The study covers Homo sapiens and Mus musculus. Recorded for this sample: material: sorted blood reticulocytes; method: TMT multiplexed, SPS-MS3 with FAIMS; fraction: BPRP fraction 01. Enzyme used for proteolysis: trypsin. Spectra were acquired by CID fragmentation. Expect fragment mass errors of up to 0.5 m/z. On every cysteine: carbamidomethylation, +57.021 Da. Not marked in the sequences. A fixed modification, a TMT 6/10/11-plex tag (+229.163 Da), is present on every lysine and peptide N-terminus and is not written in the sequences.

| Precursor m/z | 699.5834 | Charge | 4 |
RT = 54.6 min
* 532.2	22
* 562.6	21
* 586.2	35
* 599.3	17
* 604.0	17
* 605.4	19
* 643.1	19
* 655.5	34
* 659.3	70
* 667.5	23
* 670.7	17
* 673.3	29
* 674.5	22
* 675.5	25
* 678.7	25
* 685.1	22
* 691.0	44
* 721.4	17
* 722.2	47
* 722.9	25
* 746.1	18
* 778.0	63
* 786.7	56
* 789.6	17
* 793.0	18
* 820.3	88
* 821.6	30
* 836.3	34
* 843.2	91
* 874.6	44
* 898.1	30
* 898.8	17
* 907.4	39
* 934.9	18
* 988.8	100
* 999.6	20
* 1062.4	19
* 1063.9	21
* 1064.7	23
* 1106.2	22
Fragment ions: 532.2 -> y4+, 678.7 -> y10++, 722.2 -> y11++, 786.7 -> y12++, 843.2 -> y13++, 988.8 -> y15++, 659.3 -> y15+++, 1062.4 -> y16++, 586.2 -> b3+, 673.3 -> b4+, 820.3 -> b5+, 934.9 -> b13++, 999.6 -> b14++, 1063.9 -> b15++, 836.3 -> b18+++, 874.6 -> b19+++
ID: DLQSFYQLQSHYEEEHLEDR (0.99)
Formula: C120[13C]4H180N31[15N]O42
Theoretical neutral mass: 2794.3037 Da
Mass error: +0.3 ppm
Matched intensity: 55%
Cleavages seen: 13 of 19
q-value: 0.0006
Organism: Mus musculus
Measured neutral mass: 2794.304 Da